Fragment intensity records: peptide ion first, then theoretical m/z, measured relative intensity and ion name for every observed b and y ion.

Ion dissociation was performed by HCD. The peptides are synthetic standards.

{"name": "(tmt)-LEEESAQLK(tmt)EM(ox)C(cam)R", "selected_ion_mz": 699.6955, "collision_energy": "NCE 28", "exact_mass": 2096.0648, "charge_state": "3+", "m_z": [743.930,808.451,684.352,343.254,730.382,601.339,472.297,748.874,877.916,482.185,813.395,888.451,605.318,817.414,961.984,1016.510,335.150,881.969,541.288,611.228,640.836], "ab": [1000,918,863,644,603,466,438,356,356,329,315,247,219,219,205,192,178,178,137,82,82], "assignment": ["b9^2","b10^2","y9^2","b1","b4","b3","b2","y10^2","y12^2","y3","y11^2","b6","y7^2","b5","b12^2","b7","y2","b11^2","y6^2","y4","y8^2"]}

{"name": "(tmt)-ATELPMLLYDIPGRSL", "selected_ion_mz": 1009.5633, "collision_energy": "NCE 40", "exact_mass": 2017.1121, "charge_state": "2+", "m_z": [531.298,642.393,529.309,644.382,301.207,402.255,872.475,1374.745,985.559,741.434,1376.733,920.484,219.134,375.235,432.257,757.420,1033.568,1098.643,1487.829,1146.652,1277.692], "ab": [1000,760,530,480,310,250,190,100,90,70,70,40,30,30,30,30,30,30,30,20,10], "assignment": ["b3","y6","y5","b4","b1","b2","b6","y12","b7","b5","b10","y8","y2","y3","y4","y7","y9","b8","y13","y10","y11"]}

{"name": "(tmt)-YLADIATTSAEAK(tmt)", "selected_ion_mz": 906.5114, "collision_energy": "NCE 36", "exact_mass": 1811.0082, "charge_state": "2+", "m_z": [376.276,692.382,393.234,447.313,506.318,577.355,805.466,936.520,734.425,876.503,576.355,1007.557,835.472,1120.641,647.393,977.551,1235.668,1306.705], "ab": [1000,590,380,290,280,200,170,150,130,130,120,120,100,90,80,50,40,40], "assignment": ["y1","b4","b1","y2","b2","b3","b5","y7","y5","b6","y3","y8","y6","y9","y4","b7","y10","y11"]}

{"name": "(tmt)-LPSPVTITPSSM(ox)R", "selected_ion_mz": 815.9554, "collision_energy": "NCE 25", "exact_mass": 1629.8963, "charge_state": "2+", "m_z": [343.254,1288.657,644.832,527.339,1038.640,1104.572,175.119,552.790,593.271,694.319,723.460,937.592,908.451,824.508,440.307,1191.604,1456.792], "ab": [1000,590,90,80,80,50,40,40,40,40,40,40,30,20,10,10,10], "assignment": ["b1","y12","y12^2","b3","b8","y10","y1","y10^2","y5","y6","b5","b7","y8","b6","b2","y11","b12"]}

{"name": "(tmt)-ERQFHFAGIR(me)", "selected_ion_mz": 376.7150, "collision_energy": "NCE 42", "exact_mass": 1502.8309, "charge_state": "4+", "m_z": [189.135,258.161,430.277,359.240,322.190,515.314,395.724,577.346,790.441,464.254,643.372,302.219], "ab": [1000,930,930,690,610,360,210,150,150,140,90,80], "assignment": ["y1","b2^2","y4","y3","b3^2","b2","b4^2","y5","b4","b5^2","b3","y2"]}

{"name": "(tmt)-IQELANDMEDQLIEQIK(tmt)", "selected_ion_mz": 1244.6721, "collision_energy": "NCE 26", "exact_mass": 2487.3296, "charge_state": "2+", "m_z": [376.276,1013.547,746.461,617.418,1100.688,600.355,713.440,1388.656,784.477,489.360,343.254,859.545,471.313,898.520,1475.798,1215.715,972.629,1273.630,1144.587,1073.549,1629.799], "ab": [1000,620,580,520,460,430,430,380,370,310,300,270,240,220,190,180,160,160,110,60,60], "assignment": ["y1","b7","y4","y3","y7","b3","b4","b10","b5","y2","b1","y5","b2","b6","y10","y8","y6","b9","b8","y16^2","b12"]}

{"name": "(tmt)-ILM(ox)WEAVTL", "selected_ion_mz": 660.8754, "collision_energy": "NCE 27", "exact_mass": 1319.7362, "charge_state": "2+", "m_z": [233.150,989.533,1088.601,603.374,918.496,789.453,132.102,332.218,456.338,343.254,1189.649], "ab": [1000,860,700,430,340,200,60,60,50,20,20], "assignment": ["y2","b6","b7","b3","b5","b4","y1","y3","b2","b1","b8"]}

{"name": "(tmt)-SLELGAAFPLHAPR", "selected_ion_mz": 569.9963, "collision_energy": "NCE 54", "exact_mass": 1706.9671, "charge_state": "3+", "m_z": [559.329,729.434,317.202,430.286,672.413,272.172,175.119,343.209,480.268,690.405,800.472,240.638,593.352,419.240,871.509,837.473], "ab": [1000,600,430,370,260,230,210,180,170,130,130,120,70,60,20,10], "assignment": ["b3","b5","b1","b2","b4","y2","y1","y3","y4","y6","b6","y4^2","y5","y7^2","b7","y7"]}

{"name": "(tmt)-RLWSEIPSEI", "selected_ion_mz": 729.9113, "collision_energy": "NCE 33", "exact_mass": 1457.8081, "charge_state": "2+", "m_z": [445.229,664.364,901.509,1014.593,451.258,507.800,556.327,599.843,348.177,132.102,261.145,386.271,558.313,1198.678,1327.721,685.435], "ab": [1000,933,733,733,700,600,333,300,100,67,67,67,67,67,67,33], "assignment": ["y4","b9^2","b5","b6","b5^2","b6^2","b7^2","b8^2","y3","y1","y2","b1","y5","b8","b9","b3"]}

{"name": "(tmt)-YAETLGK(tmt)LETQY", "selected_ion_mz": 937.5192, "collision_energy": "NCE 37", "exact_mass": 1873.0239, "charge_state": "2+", "m_z": [593.313,393.234,694.361,611.366,732.429,464.271,1067.593,807.445,864.466,667.908,782.953,1180.677,846.982,1481.805,1281.725,1410.768,1010.572,1221.724,1463.851,1334.808,310.140,182.081,411.187], "ab": [1000,960,790,680,680,620,520,460,340,310,280,210,200,180,170,120,110,60,60,30,20,10,10], "assignment": ["b3","b1","b4","b7^2","b9^2","b2","y7","b5","b6","b8^2","b10^2","y8","b11^2","y11","y9","y10","y6","b7","b9","b8","y2","y1","y3"]}